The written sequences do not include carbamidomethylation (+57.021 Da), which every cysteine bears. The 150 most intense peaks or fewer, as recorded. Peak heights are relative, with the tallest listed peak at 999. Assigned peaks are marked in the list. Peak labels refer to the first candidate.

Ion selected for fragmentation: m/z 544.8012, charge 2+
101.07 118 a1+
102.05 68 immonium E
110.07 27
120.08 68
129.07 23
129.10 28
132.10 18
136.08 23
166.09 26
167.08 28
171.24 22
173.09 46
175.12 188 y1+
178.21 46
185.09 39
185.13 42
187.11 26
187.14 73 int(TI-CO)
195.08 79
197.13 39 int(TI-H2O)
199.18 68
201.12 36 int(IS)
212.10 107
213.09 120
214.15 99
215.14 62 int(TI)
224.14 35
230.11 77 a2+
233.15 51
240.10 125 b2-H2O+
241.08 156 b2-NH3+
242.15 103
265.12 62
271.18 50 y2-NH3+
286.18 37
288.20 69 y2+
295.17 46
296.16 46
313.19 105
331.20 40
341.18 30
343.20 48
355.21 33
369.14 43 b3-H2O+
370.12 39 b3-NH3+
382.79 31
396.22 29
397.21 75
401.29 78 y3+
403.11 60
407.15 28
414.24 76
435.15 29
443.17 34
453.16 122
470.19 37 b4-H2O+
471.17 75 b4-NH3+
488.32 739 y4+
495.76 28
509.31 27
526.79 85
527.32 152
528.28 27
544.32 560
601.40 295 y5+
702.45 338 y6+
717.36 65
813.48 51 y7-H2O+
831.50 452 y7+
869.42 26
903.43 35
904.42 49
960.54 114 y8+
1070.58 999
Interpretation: QEETISIIR (confidence 0.99)
Theoretical neutral mass: 1087.5873 Da
Error: +0.5 ppm
Explained intensity: 45%
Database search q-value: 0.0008
Residues the ladder does not order: none

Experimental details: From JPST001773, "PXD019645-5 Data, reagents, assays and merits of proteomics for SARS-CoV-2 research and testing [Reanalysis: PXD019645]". The peptides result from digestion with trypsin. Acquired on Orbitrap Fusion Lumos.